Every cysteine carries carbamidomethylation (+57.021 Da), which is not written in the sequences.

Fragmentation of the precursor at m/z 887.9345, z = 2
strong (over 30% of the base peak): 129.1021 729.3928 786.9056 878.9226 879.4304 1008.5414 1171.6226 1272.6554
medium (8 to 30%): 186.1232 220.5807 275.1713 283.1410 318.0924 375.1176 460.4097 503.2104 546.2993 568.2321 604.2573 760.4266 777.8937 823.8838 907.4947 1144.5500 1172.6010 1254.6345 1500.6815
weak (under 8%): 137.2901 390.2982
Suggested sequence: SDDGKTYTFTIRDGAK
Match confidence: 99%
Modifications: none; Elemental formula: C76H119N21O28; Calculated monoisotopic mass: 1773.8533 Da; Bonds covered: 10 of 15; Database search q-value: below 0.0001; From protein: Oligopeptide ABC transporter (Binding lipoprotein) (BATR1942_03350, A0ABM5LUU7); Neutral mass: 1773.854 Da; Residues the ladder does not order: S1-D2, T10-I11, R12-D13, G14-K16
Assignments: 1272.66 = y11 | 1008.54 = y9 | 879.43 = parent-NH3++ | 1171.62 = y10 | 786.91 = y14++ | 878.92 = parent-H2O++ | 129.10 = y1-H2O | 729.39 = y13++ | 604.26 = b6 | 275.17 = y3 | 186.12 = internal GK | 760.43 = y7 | 503.21 = b5 | 375.12 = b4 | 907.49 = y8 | 1500.68 = b13 | 1254.63 = y11-H2O | 546.30 = y5 | 318.09 = b3 | 777.89 = y14-H2O++

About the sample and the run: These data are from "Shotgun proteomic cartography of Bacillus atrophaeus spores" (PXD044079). The sample under study is from Bacillus atrophaeus ATCC 9372. Spore proteins briefly migrated on SDS-PAGE, excised as a single band, trypsin digested, and analysed by LC-MS/MS on a Q Exactive HF. Conditions of this sample: strain: ATCC 9372; material: spores; extract: SDS-PAGE single band, trypsin digest. Digest: trypsin. Spectra from Q Exactive HF.